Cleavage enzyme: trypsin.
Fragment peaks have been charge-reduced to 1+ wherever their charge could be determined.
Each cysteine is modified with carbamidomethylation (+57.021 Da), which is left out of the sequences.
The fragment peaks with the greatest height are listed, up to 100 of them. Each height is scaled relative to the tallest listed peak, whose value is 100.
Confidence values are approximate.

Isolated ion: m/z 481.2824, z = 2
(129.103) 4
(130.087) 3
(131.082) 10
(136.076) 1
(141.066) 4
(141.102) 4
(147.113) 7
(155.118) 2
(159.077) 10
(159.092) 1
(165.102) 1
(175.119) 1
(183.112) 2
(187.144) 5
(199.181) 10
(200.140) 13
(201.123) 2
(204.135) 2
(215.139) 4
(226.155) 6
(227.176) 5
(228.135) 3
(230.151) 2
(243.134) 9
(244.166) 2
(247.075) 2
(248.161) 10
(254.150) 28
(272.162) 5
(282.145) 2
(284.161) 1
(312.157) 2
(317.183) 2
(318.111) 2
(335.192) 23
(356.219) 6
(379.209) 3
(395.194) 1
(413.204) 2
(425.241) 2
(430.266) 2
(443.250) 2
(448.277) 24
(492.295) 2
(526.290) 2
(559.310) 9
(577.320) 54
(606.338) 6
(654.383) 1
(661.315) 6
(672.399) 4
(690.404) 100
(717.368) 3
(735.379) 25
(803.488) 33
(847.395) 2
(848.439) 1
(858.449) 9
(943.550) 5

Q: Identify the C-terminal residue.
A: Lysine, i.e. K.

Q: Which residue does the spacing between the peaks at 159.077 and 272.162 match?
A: A difference of 113.085 is observed; it matches leucine or isoleucine (L/I), residue mass 113.084.

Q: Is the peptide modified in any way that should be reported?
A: No modifications to list.

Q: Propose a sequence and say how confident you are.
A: GTILELSTK
Reliability: very strong

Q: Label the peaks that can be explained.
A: 129.103 = y1-H2O | 130.087 = y1-NH3 | 131.082 = a2 | 141.066 = b2-H2O | 147.113 = y1 | 159.077 = b2 | 183.112 = int(LS-H2O) | 187.144 = int(TI-CO) | 199.181 = int(IL-CO) | 201.123 = int(LS) | 215.139 = int(TI) | 227.176 = int(IL) | 230.151 = y2-H2O | 243.134 = int(LE) | 244.166 = a3 | 248.161 = y2 | 254.150 = b3-H2O | 272.162 = b3 | 317.183 = y3-H2O | 335.192 = y3 | 356.219 = int(ILE) | 430.266 = y4-H2O | 443.250 = int(LELS) | 448.277 = y4 | 559.310 = y5-H2O | 577.320 = y5 | 672.399 = y6-H2O | 690.404 = y6 | 803.488 = y7

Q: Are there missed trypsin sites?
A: Zero.

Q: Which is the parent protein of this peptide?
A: RNA helicase (LOC113500580, A0A7E5W9R2, Trichoplusia ni), residues 515 to 523.

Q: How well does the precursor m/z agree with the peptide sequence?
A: Theoretical m/z 481.2819; mass error +1.1 ppm.